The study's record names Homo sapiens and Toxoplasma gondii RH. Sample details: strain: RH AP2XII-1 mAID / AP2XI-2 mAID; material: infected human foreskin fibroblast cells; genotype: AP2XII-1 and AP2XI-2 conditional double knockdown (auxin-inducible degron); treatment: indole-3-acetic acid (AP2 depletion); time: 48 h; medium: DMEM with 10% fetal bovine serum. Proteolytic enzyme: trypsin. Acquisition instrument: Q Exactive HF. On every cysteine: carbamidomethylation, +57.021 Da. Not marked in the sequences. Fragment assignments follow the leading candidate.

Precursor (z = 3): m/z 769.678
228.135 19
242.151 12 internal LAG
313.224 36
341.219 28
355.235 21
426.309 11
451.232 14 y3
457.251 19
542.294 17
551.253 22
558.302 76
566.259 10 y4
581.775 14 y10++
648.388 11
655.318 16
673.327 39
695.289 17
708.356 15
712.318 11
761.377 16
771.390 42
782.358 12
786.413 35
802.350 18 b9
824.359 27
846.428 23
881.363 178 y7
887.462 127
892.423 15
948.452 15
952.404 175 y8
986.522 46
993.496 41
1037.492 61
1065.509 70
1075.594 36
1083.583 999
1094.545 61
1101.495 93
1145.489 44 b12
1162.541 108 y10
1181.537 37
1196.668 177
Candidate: GLEGGAADMVDEPLAGEEDFER
Match confidence: 0.90
Molecular formula: C96H147N25O39S
Protein's organism: Toxoplasma gondii
Order not fixed by the main ion series: G1-M9, V10-E12, P13-L14, G16-E18, F20-R22
Another precursor seems to contribute: VAGILPVTLDTPANR (2+), giving b3 at 228.135, b4 at 341.219, y4 at 457.251, y5 at 558.302, y6 at 673.327, y7 at 786.413, y8 at 887.462, y10 at 1083.583, y11 at 1196.668